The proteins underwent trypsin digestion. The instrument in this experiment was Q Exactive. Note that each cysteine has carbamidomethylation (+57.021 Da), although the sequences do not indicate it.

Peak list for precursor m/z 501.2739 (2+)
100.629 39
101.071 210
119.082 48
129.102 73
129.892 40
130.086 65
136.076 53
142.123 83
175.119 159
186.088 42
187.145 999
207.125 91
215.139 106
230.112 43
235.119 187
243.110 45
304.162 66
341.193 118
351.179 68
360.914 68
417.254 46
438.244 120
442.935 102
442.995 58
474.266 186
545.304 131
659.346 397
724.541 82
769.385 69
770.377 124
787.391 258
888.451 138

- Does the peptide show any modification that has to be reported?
  No.

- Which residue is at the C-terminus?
  R, arginine.

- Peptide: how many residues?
  It contains 9 residues.

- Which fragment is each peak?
  175.12 (y1 +R), 304.16 (y2 +E), 474.27 (y4 +GI), 545.30 (y5 +A), 659.35 (y6 +N), 888.45 (y8 +TQ), 215.14 (b2 +IT), 769.39 (y7-H2O), 770.38 (y7-NH3), 187.15 (a2), 186.09 (internal-NA), 230.11 (internal-TQ), 243.11 (internal-QN), 101.07 (imm Q)

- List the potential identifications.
  - ITQNAGIER [99%]

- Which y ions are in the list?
  y1, y2, y4, y5, y6 and y8.

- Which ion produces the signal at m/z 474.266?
  m/z 474.266: y4, the last 4 residues (GIER), charge 1+.

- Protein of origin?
  Uncharacterized protein (HMPREF9195_00763, A0AA87TFE8, Treponema medium), residues 145 to 153.

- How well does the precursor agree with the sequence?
  The calculated m/z equals 501.2724; accordingly, the error equals +3.1 ppm.